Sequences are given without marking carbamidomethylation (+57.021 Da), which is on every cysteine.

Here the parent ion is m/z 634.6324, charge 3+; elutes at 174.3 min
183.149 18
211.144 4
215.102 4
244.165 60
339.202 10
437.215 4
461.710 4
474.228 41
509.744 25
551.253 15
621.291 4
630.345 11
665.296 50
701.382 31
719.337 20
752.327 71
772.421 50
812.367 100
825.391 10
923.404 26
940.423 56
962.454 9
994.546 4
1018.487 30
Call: TKEFDMPLQFNNFRD - tentative or TKEFDMPIQFNNFRD - tentative
Leucine and isoleucine cannot be told apart here.
Neutral mass: 1900.875 Da
Peak labels, taking the likeliest candidate:
- 437.215: y3
- 551.253: y4
- 665.296: y5
- 812.367: y6
- 940.423: y7
- 621.291: b5
- 752.327: b6
- 962.454: b8
- 923.404: y7-NH3
- 461.710: y7-H2O++
- 183.149: internal-PL-CO
- 211.144: internal-PL
- 339.202: internal-PLQ
Further peaks fit a co-eluting peptide: M[Oxidation]NKSELIDAIAASADIPK, 3+, precursor 635.00. Ions: y2 244.165, y6 630.345, y7 701.382, b6 719.337, y8 772.421, b9 1018.487

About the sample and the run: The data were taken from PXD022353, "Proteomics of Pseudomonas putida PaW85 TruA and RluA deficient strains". This sample is of Pseudomonas putida KT2440 origin. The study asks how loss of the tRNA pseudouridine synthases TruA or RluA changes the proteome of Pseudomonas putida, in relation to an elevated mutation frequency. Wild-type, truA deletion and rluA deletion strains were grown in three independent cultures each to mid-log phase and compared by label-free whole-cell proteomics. Recorded for this sample: strain: PaW85 (KT2440 isogenic); material: whole cells; genotype: truA deletion; medium: M9 glucose + casamino acids; time: mid-log phase. Digestion enzyme: trypsin. Measured on LTQ Orbitrap XL.